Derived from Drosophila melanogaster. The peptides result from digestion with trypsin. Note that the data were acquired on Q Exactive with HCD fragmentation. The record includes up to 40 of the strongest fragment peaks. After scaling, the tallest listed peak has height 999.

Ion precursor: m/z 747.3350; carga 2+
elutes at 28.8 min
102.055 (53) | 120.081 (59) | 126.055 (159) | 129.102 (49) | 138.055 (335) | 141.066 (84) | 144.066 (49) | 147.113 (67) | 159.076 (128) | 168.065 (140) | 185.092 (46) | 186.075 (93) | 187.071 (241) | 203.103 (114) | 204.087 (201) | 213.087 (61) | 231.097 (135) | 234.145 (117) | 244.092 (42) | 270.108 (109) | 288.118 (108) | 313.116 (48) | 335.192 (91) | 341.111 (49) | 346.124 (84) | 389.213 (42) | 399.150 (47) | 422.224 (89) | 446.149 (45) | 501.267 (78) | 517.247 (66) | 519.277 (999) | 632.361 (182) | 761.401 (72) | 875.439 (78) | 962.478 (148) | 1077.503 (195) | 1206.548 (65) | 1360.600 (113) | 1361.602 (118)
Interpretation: GETEDSNELPSTSK (99%)
Monoisotopic mass: 1492.6529 Da
Precursor mass error: +1.7 ppm
Intensity explained: 69%
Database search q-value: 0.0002
Precursor neutral mass: 1492.655 Da
Stretches of unproven order: G1-E2
Peak assignments: immonium E 102.055, y1-H2O 129.102, y1 147.113, a2 159.076, internal PS 185.092, b2 187.071, internal ET-CO 203.103, internal ET-H2O 213.087, internal ET 231.097, y2 234.145, internal NE 244.092, b3-H2O 270.108, b3 288.118, y3 335.192, internal TED 346.124, b4-H2O 399.150, y4 422.224, internal EDSN 446.149, y5-H2O 501.267, y5 519.277, y6 632.361, y7 761.401, y8 875.439, y9 962.478, y10 1077.503, y11 1206.548